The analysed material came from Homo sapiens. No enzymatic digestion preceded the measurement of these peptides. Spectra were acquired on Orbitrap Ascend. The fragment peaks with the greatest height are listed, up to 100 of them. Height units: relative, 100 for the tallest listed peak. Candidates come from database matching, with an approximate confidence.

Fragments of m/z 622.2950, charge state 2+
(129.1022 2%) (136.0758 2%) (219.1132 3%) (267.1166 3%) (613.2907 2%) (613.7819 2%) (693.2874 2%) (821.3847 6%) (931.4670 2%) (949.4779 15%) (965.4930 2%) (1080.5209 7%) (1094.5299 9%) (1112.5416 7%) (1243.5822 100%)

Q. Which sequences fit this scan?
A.
  YMKKREEEM (0.99)

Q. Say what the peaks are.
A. 1243.5822 -> prec, 949.4779 -> y7, 1094.5299 -> b8, 1080.5209 -> y8, 821.3847 -> y6, 267.1166 -> a2, 613.2907 -> prec-H2O++, 965.4930 -> b7, 136.0758 -> immonium Y, 693.2874 -> y5, 931.4670 -> y7-H2O, 613.7819 -> prec-NH3++

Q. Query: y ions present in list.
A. y5, y6, y7 and y8.

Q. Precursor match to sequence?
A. Error in ppm: +1.4 (calculated m/z 622.2941).